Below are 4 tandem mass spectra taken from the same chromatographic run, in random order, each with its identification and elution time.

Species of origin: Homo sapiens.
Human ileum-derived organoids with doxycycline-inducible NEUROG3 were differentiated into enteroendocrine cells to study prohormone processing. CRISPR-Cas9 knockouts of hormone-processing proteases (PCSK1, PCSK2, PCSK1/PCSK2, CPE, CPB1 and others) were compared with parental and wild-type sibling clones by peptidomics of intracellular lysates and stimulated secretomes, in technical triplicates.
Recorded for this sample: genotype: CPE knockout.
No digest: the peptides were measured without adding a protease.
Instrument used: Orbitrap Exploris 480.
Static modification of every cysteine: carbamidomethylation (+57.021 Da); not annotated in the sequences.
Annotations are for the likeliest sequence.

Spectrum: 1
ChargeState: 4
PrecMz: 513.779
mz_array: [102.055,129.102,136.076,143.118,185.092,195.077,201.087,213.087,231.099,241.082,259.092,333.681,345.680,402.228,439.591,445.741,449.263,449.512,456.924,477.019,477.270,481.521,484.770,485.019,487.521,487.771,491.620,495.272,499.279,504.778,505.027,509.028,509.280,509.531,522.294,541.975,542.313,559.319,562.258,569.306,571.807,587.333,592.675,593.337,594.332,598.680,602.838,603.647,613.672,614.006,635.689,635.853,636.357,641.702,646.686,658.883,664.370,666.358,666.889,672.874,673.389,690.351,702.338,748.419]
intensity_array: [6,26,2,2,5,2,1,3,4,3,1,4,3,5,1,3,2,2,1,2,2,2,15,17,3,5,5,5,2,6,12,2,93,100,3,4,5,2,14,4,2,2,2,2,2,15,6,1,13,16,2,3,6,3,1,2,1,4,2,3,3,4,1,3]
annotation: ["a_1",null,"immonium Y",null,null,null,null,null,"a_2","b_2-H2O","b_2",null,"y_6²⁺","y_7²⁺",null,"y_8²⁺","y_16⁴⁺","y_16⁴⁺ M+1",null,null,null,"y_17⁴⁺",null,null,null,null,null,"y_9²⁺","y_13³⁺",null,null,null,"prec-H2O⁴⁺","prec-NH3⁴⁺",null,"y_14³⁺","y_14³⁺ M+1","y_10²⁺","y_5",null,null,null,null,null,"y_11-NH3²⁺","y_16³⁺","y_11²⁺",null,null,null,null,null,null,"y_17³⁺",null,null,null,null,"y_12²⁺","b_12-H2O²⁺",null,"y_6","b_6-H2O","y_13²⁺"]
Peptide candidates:
1. EEGLKYKSKVSLKGNRES - 90%
RT (min): 15.6

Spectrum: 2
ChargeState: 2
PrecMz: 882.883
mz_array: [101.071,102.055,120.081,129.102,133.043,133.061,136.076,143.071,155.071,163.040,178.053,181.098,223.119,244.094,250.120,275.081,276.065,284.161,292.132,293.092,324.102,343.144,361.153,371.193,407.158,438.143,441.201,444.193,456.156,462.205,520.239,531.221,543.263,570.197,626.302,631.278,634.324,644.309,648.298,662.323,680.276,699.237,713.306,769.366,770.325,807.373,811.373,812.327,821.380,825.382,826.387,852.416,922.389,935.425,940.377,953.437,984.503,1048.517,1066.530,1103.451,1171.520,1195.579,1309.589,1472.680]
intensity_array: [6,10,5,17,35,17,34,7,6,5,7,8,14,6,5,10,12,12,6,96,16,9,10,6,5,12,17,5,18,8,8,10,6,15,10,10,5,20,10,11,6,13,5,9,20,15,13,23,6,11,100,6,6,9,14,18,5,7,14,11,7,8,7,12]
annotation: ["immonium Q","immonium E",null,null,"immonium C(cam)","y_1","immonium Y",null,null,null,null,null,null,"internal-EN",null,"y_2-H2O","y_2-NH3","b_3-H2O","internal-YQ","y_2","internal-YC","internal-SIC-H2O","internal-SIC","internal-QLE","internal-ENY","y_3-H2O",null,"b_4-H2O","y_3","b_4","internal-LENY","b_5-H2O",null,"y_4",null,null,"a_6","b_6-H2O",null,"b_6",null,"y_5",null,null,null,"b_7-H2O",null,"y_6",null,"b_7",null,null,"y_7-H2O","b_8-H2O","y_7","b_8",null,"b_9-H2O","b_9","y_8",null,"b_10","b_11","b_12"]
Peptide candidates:
1. TSICSLYQLENYCN - 99%
RT (min): 70.5

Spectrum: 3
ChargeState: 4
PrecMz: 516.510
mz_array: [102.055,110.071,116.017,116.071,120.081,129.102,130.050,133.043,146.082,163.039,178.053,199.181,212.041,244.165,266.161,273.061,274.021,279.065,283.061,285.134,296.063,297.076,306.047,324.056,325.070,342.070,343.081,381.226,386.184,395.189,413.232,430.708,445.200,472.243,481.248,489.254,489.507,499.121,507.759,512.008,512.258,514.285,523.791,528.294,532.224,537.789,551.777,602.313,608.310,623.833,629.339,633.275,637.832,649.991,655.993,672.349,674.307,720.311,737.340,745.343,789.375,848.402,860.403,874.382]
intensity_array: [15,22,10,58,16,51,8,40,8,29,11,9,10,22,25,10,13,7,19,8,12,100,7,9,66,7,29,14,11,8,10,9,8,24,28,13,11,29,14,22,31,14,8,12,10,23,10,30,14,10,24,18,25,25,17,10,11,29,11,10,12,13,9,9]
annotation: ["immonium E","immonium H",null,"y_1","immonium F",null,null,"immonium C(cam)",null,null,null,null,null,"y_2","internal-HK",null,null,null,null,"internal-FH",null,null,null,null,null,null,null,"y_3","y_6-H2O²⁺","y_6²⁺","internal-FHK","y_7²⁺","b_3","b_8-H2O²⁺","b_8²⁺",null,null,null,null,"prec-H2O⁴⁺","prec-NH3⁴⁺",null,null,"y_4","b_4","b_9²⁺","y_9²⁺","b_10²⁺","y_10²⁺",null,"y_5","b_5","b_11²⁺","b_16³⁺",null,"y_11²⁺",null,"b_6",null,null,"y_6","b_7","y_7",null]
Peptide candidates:
1. RQCSTSKLLEACTFHKP - 99%
RT (min): 32.6

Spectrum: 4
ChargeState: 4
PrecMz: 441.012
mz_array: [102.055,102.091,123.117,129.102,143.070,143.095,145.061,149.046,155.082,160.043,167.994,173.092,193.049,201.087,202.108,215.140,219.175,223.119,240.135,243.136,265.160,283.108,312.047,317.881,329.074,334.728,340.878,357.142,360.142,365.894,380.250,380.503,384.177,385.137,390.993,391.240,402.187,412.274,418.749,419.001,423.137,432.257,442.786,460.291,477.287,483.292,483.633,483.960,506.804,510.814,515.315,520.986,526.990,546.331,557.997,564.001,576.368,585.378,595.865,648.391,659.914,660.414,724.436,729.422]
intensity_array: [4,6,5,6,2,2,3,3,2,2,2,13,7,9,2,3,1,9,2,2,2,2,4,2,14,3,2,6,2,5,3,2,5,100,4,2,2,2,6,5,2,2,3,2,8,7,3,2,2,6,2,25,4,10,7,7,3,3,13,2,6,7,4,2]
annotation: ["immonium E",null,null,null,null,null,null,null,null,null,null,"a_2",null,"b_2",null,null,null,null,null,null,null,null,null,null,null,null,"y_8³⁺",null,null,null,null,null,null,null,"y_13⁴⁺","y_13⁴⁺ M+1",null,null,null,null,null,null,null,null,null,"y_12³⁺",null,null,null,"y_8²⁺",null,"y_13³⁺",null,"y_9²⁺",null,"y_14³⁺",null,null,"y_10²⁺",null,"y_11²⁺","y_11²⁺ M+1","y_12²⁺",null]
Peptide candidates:
1. AELEKVAHQLQALRR-(amid) - 99%
RT (min): 49.5